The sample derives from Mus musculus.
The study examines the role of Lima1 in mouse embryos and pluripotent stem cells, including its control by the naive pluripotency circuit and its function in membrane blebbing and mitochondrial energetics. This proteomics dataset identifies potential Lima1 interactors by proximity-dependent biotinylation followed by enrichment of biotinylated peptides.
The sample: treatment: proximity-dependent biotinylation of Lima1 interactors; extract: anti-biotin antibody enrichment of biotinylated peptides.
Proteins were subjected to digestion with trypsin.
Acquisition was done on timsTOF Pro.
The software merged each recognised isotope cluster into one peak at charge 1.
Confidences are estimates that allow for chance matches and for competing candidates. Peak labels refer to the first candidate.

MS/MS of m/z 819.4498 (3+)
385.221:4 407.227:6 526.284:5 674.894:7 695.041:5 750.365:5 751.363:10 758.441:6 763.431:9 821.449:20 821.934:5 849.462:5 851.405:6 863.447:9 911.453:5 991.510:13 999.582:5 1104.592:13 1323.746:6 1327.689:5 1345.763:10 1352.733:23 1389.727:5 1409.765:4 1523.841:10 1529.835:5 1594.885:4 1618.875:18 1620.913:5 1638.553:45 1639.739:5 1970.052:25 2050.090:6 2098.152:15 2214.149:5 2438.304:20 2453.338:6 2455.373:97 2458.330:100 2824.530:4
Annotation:
m/z 407.227: y3
m/z 750.365: y6
m/z 851.405: b7
m/z 863.447: y7
m/z 991.510: y8
m/z 1104.592: y9
m/z 1345.763: y11
m/z 1352.733: b11
m/z 1970.052: y16
m/z 2050.090: b17
m/z 2098.152: y17
Leading candidate: ATWKSNYFLKIIQLLDDYPK (very likely, 90%)
Theoretical neutral mass: 2455.3151 Da
Bond coverage: 9 of 19
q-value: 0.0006
Protein match: Large ribosomal subunit protein uL10 (Rplp0, P14869)
Residues: 7-26
Measured neutral mass: 2455.328 Da
Stretches of unproven order: A1-W3, S5-Y7, F8-L9, K10-I11, L15-D17, Y18-K20